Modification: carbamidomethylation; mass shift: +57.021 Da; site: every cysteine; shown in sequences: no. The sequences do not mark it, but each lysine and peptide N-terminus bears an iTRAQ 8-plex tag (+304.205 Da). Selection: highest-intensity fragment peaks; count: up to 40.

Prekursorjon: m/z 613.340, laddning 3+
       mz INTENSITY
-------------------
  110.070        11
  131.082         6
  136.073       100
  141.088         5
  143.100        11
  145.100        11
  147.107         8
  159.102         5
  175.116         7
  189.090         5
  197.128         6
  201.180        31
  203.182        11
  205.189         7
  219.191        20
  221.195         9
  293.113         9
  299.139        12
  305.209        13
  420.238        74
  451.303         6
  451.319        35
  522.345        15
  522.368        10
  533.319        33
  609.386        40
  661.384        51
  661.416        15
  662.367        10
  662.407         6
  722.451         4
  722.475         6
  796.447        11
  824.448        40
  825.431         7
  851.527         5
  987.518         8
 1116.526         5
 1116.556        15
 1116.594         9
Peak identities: 451.319 y1 +K, 522.345 y2 +A, 609.386 y3 +S, 722.475 y4 +I, 851.527 y5 +E, 420.238 b1 +N[+0.9840], 533.319 b2 +L, 661.384 b3 +Q, 824.448 b4 +Y, 987.518 b5 +Y, 1116.556 b6 +E, 293.113 int. YE, 136.073 imm. Y
Possible peptides:
  N[+0.9840]LQYYEISAK | 0.99
PTMs: deamidation on N1
Chemical formula: C70[13C]14H132N18[15N]2O25
Explained intensity: 62%
Backbone bonds with an ion: 9 of 9
Measured neutral mass: 1836.998 Da

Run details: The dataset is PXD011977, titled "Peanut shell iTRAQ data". Biological source: Arachis hypogaea. Experimental condition: run type: fraction series; material: shell; extract: high-pH reversed-phase peptide fraction; itraq channels: mixed treatment conditions. Proteins were subjected to digestion with trypsin. The instrument used was TripleTOF 5600.